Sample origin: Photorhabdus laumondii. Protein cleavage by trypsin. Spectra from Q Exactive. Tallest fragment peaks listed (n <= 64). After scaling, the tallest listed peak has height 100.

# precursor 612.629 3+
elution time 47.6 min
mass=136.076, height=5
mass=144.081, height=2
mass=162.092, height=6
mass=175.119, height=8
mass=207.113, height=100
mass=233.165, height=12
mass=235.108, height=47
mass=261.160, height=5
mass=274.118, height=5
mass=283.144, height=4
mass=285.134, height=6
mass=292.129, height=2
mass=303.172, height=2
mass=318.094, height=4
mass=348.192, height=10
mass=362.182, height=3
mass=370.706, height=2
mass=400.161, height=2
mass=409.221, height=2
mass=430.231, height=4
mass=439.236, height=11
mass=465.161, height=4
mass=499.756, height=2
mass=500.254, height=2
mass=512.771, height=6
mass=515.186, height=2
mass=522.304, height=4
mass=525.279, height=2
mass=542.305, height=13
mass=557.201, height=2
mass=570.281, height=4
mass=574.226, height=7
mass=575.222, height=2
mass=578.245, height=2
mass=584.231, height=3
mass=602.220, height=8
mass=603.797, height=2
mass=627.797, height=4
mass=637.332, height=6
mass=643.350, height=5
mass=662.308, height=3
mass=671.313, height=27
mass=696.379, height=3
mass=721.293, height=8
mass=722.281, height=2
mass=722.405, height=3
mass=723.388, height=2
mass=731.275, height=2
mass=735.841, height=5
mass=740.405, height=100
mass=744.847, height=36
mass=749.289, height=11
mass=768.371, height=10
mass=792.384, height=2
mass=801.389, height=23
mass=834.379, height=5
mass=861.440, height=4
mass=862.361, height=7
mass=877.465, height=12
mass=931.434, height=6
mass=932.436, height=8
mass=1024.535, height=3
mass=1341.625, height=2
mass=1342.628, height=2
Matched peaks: 175.119 y1 +R | 542.305 y5 | 643.350 y6 +T | 740.405 y7 +P | 370.706 y7++ | 877.465 y8 +H | 439.236 y8++ | 1024.535 y9 +F | 512.771 y9++ | 570.281 y10++ +D | 627.797 y11++ +D | 1341.625 y12 +S | 671.313 y12++ | 744.847 y13++ +F | 801.389 y14++ +L | 235.108 b2 +SF | 348.192 b3 +L | 525.279 y5-NH3 | 430.231 y8-H2O++ | 662.308 y12-H2O++ | 735.841 y13-H2O++ | 792.384 y14-H2O++ | 207.113 a2 | 233.165 int(FL-CO) | 261.160 int(FL) | 285.134 int(FH) | 318.094 int(SDD) | 400.161 int(DFH) | 465.161 int(FSDD) | 515.186 int(DDFH) | 1342.628 y12 iso1
Top hit: SFLFSDDFHPTPAAQR [0.99]
Modifications: none; Formula: C84H118N22O25; Intensity explained: 77%; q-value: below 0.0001; Protein's organism: Photorhabdus laumondii; Residues the ladder does not order: S1-F2, P12-Q15
Likely co-fragmented peptide: GSFYMDLYAR [z=2] - 292.129 b3 | 409.221 y3 | 522.304 y4 | 637.332 y5 | 768.371 y6 | 931.434 y7